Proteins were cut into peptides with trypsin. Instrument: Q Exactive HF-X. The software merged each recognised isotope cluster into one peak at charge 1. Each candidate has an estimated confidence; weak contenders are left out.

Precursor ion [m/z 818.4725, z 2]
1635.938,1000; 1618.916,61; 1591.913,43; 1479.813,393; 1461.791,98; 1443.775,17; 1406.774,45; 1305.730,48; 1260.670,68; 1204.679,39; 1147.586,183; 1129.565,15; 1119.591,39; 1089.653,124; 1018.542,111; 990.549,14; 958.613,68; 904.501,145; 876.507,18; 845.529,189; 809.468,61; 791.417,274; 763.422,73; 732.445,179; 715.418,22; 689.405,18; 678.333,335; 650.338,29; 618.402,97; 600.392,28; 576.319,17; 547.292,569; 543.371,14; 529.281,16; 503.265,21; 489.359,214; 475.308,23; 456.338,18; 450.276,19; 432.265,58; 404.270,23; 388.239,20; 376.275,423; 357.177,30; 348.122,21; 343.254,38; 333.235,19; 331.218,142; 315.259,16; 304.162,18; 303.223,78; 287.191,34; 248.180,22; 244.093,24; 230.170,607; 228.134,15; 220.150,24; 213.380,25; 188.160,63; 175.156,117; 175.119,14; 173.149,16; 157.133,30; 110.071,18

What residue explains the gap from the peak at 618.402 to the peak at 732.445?
The spacing comes out at 114.043. That corresponds to asparagine (N), residue mass 114.043.

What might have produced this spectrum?
[TMT6plex]-TTDMILNEIK[TMT6plex] (prob. 99%)

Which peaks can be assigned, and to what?
228.134 = internal LN | 230.170 = tag ion | 244.093 = internal NE | 303.223 = a1 | 331.218 = b1 | 348.122 = internal TDM | 357.177 = internal LNE | 376.275 = y1 | 404.270 = a2 | 432.265 = b2 | 489.359 = y2 | 529.281 = b3-18 | 547.292 = b3 | 600.392 = y3-18 | 618.402 = y3 | 650.338 = a4 | 678.333 = b4 | 715.418 = y4-17 | 732.445 = y4 | 763.422 = a5 | 791.417 = b5 | 809.468 = prec-18^2+ | 845.529 = y5 | 876.507 = a6 | 904.501 = b6 | 958.613 = y6 | 990.549 = a7 | 1018.542 = b7 | 1089.653 = y7 | 1119.591 = a8 | 1129.565 = b8-18 | 1147.586 = b8 | 1204.679 = y8 | 1260.670 = b9 | 1305.730 = y9 | 1635.938 = prec

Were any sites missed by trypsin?
None were missed.

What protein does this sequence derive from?
Cobalamin binding intrinsic factor (CBLIF, P27352), residues 249 to 258.

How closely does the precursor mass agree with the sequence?
The error is -0.9 ppm relative to the theoretical m/z of 818.4732.